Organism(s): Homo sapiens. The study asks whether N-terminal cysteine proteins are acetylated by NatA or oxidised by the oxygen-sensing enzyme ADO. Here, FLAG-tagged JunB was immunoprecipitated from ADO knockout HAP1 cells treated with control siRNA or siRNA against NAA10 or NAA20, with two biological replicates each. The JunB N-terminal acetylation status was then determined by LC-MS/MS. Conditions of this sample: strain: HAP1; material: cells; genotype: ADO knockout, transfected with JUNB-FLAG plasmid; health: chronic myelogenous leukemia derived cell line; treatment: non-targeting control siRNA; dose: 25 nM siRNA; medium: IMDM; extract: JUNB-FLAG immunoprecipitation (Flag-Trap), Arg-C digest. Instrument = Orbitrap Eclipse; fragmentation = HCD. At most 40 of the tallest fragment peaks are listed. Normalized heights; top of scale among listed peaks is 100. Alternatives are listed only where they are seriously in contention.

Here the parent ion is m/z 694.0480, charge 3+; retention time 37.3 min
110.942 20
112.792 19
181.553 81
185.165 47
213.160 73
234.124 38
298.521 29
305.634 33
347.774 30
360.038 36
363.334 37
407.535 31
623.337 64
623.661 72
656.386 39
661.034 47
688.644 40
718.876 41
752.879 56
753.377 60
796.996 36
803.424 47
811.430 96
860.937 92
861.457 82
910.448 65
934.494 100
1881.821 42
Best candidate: VLFVGKGNGPHDNGIIVSTR, probability 0.60; alternatively other, probability 0.40
Observed mass: 2079.122 Da
Assigned peaks:
934.494 → y18++
811.430 → y16++
213.160 → b2
185.165 → a2
718.876 → y14++